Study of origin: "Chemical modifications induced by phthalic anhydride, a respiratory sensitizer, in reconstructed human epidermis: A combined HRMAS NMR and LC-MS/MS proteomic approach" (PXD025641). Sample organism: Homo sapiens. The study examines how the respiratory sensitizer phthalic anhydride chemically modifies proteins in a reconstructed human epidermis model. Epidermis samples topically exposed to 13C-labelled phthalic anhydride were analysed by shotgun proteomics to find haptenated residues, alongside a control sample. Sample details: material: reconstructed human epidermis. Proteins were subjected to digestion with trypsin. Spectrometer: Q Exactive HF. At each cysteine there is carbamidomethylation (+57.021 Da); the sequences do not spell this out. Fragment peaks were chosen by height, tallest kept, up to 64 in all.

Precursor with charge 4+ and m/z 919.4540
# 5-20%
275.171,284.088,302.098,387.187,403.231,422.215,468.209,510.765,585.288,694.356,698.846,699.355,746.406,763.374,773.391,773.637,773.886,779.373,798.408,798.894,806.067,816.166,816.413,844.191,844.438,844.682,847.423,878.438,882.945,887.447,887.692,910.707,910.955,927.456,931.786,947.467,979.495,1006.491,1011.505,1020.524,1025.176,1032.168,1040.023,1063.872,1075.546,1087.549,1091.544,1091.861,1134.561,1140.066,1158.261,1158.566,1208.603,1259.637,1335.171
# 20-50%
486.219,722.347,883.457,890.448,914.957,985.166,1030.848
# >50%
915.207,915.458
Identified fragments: 275.171 (y3 +AGK) | 403.231 (y4 +Q) | 746.406 (y7 +TLE) | 883.457 (y8 +H) | 1020.524 (y9 +H) | 510.765 (y9^2+) | 847.423 (y16^2+) | 882.945 (y17^2+ +A) | 947.467 (y18^2+ +E) | 1011.505 (y19^2+ +K) | 1040.023 (y20^2+ +G) | 1075.546 (y21^2+ +A) | 1140.066 (y22^2+ +E) | 1208.603 (y23^2+ +H) | 806.067 (y23^3+) | 1335.171 (y26^2+ +PGV) | 890.448 (y26^3+) | 985.166 (y29^3+ +GVQ) | 1030.848 (y30^3+ +H) | 1063.872 (y31^3+ +V) | 1087.549 (y32^3+ +A) | 844.191 (y33^4+ +I) | 302.098 (b3 +EGD) | 486.219 (b5 +IA) | 585.288 (b6 +V) | 722.347 (b7 +H) | 779.373 (b8 +G) | 878.438 (b9 +V) | 1006.491 (b10 +Q) | 1259.637 (b13 +PGV) | 698.846 (b14^2+ +H) | 763.374 (b15^2+ +E) | 798.894 (b16^2+ +A) | 1091.544 (b32^3+) | 284.088 (b3-H2O) | 468.209 (b5-H2O) | 694.356 (a7) | 914.957 (parent-H2O^4+) | 915.207 (parent-NH3^4+) | 422.215 (int HGVQ) | 844.438 (y33^4+ 13C) | 844.682 (y33^4+ 13C2) | 915.458 (parent-NH3^4+ 13C)
Possible identities: {"EGDIAVHGVQPGVHEAGKEAGQFGQGVHHTLEQAGK": "99%"}
Calculated mass: 3673.7986 Da; Precursor error: -3.2 ppm; Bonds covered: 21 of 35; Protein match: Suprabasin (SBSN, Q6UWP8); Organism: Homo sapiens; Neutral mass: 3673.787 Da; Order not shown by the fragments: E1-D3, P11-V13, G21-V27, T30-E32, A34-K36